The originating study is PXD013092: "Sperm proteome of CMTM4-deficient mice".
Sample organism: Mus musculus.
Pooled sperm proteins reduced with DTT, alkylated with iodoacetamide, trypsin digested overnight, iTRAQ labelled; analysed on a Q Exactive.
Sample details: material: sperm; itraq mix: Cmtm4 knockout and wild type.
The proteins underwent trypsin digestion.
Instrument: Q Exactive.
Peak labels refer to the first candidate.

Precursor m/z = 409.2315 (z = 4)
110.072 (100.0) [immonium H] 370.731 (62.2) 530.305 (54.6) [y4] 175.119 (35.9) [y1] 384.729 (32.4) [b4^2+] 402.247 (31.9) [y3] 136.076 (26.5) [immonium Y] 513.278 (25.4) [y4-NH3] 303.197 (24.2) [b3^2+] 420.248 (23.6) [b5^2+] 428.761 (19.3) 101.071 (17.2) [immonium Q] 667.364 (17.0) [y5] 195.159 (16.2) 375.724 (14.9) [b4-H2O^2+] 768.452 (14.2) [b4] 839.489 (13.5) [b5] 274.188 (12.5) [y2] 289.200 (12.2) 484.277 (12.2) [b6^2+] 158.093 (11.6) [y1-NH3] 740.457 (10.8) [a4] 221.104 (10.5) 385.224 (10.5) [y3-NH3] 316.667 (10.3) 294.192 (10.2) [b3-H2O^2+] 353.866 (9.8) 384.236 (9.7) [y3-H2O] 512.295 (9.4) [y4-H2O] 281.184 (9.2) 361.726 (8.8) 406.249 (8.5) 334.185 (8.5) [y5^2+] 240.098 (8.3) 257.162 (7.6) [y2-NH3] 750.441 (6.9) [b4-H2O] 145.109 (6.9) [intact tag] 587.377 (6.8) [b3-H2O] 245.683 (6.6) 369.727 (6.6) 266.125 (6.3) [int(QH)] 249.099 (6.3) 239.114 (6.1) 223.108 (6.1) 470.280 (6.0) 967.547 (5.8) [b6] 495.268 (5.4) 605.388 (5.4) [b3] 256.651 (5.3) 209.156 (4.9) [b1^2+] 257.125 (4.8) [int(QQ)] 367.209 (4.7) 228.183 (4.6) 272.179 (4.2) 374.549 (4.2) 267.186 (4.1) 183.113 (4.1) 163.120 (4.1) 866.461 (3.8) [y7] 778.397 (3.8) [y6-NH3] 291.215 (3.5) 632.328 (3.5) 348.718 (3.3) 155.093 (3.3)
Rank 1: (itraq4)-K(itraq4)TSYAQHQQVR
Posterior probability: 99%
Not ruled out: none
Calculated monoisotopic mass: 1632.8940 Da | Precursor mass error: +1.8 ppm | Intensity explained: 69% | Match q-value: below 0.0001 | Observed mass: 1632.897 Da | Residues whose order the peaks leave open: T2-S3